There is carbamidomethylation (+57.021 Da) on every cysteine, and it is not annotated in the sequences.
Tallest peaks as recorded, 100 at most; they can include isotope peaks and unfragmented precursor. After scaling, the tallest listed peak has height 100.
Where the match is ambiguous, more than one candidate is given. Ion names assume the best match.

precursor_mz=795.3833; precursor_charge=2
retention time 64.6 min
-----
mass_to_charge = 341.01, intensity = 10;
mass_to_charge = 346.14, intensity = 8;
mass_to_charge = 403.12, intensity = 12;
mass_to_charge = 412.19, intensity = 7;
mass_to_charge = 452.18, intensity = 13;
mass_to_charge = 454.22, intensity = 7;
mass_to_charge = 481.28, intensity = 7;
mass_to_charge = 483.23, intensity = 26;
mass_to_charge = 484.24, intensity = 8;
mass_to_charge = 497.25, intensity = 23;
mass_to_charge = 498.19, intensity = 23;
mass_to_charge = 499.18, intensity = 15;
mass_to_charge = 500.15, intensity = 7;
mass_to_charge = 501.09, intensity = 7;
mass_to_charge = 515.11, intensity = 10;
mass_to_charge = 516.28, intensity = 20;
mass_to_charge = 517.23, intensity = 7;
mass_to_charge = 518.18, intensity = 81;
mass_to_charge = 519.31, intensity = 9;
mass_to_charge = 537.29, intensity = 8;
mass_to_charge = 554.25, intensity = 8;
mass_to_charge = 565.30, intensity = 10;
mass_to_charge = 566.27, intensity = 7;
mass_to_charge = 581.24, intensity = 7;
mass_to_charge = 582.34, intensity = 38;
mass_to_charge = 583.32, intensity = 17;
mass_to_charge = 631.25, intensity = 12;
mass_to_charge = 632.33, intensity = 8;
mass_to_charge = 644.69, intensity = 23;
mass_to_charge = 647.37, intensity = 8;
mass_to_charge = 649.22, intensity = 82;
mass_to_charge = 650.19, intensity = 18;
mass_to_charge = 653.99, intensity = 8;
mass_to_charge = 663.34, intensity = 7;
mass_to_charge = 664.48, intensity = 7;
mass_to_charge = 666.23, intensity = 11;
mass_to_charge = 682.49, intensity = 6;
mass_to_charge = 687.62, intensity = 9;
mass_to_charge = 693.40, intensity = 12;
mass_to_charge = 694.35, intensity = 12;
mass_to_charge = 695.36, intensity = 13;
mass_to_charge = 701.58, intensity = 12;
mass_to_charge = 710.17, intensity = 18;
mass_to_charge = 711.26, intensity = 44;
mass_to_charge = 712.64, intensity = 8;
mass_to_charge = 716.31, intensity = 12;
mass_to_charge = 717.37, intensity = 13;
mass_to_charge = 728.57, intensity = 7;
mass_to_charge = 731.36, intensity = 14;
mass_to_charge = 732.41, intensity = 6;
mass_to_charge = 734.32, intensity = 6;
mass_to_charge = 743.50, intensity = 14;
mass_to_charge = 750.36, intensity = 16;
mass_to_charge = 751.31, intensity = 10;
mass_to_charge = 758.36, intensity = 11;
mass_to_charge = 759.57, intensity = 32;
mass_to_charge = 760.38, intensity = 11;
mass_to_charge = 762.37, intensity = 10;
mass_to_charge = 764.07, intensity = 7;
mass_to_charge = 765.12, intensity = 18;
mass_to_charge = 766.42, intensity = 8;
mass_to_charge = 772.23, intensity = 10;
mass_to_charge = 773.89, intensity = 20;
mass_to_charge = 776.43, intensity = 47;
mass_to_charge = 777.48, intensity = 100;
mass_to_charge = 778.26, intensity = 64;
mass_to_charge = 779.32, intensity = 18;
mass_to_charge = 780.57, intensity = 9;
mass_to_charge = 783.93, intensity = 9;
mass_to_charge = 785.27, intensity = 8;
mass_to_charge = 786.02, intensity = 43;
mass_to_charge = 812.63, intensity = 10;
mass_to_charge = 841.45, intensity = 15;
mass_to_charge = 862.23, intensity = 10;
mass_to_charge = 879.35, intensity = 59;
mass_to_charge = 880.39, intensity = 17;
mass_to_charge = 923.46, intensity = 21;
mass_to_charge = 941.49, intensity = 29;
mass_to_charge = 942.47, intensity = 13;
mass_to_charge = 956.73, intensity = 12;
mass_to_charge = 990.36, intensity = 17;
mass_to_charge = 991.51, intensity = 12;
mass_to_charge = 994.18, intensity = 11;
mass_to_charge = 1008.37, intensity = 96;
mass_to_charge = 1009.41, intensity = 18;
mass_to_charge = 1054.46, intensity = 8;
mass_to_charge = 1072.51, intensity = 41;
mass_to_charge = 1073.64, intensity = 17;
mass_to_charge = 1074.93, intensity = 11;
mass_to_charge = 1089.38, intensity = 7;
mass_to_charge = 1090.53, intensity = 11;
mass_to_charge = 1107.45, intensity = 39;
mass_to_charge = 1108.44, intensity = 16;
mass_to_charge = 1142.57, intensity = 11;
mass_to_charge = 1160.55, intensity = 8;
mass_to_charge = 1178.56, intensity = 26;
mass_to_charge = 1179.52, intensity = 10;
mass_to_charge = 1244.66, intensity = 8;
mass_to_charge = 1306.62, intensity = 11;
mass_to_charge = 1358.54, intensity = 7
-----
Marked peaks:
- y3, 346.14
- y4, 403.12
- y5, 518.18
- y6, 649.22
- y7, 778.26
- y8, 879.35
- y9, 1008.37
- y10, 1107.45
- y11, 1178.56
- y12, 1306.62
- y12++, 653.99
- b4, 412.19
- b5, 483.23
- b6, 582.34
- b7, 711.26
- b9, 941.49
- b10, 1072.51
- b12, 1244.66
- b13, 1358.54
- y5-NH3, 501.09
- y6-H2O, 631.25
- y9-H2O, 990.36
- y10-H2O, 1089.38
- b6-NH3, 565.30
- b7-H2O, 693.40
- b7-NH3, 694.35
- b9-H2O, 923.46
- b10-H2O, 1054.46
- precursor-H2O++, 786.02
- b5 iso1, 484.24
- y5 iso1, 519.31
- b6 iso1, 583.32
- y6 iso1, 650.19
- y7 iso1, 779.32
- y8 iso1, 880.39
- b9 iso1, 942.47
- y9-H2O iso1, 991.51
- y9 iso1, 1009.41
- b10 iso1, 1073.64
- y10 iso1, 1108.44
- y11 iso1, 1179.52
First choice: AVIQAVETEMN[+0.9840]GNGR (confidence 90%); alternatively AVIQAVETEMNGN[+0.9840]GR (confidence 5%)
The fragments leave the site open.
Formula: C64H108N20O25S
Monoisotopic mass: 1588.7515 Da
Precursor error: +0.3 ppm
Share of listed intensity explained: 56%
Observed mass: 1588.752 Da

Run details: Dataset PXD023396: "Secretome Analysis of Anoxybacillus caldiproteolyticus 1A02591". This one is from Thermaerobacillus caldiproteolyticus. The sample: strain: 1A02591; material: culture supernatant (secretome); medium: casein medium (0.3% casein, 0.2% yeast extract, artificial seawater, pH 7.5); time: 12 h growth at 55°C; extract: TCA/acetone precipitated proteins, trypsin digest; genome: JAEILW000000000. The sample was digested using trypsin. Spectra were recorded on LTQ Orbitrap Elite using CID fragmentation. Fragments were measured at unit resolution, so match them within 0.5 m/z.